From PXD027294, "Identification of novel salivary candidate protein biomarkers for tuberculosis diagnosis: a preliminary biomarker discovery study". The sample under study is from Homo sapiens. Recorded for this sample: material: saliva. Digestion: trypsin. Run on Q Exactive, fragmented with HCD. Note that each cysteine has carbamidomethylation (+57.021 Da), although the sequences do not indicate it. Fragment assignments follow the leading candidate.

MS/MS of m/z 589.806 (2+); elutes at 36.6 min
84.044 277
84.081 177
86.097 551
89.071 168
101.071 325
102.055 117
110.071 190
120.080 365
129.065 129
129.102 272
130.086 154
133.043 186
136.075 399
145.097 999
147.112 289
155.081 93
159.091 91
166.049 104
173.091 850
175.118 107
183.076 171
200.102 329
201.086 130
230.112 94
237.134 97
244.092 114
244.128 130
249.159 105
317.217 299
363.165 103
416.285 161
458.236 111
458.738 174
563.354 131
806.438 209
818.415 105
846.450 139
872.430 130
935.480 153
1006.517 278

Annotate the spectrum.
y1 +K (147.112) | y3 +GL (317.217) | y4 +V (416.285) | y5 +F (563.354) | y7 +NE (806.438) | y8 +E (935.480) | y9 +A (1006.517) | b2 +TA (173.091) | b3 +A (244.128) | y1-H2O (129.102) | y1-NH3 (130.086) | b2-H2O (155.081) | a2 (145.097) | internal AE-H2O (183.076) | internal AE (201.086) | internal EN (244.092) | E-H2O immonium (84.044) | K-NH3 immonium (84.081) | L/I immonium (86.097) | E immonium (102.055) | F immonium (120.080)

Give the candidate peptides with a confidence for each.
TAAENEFVGLK - very high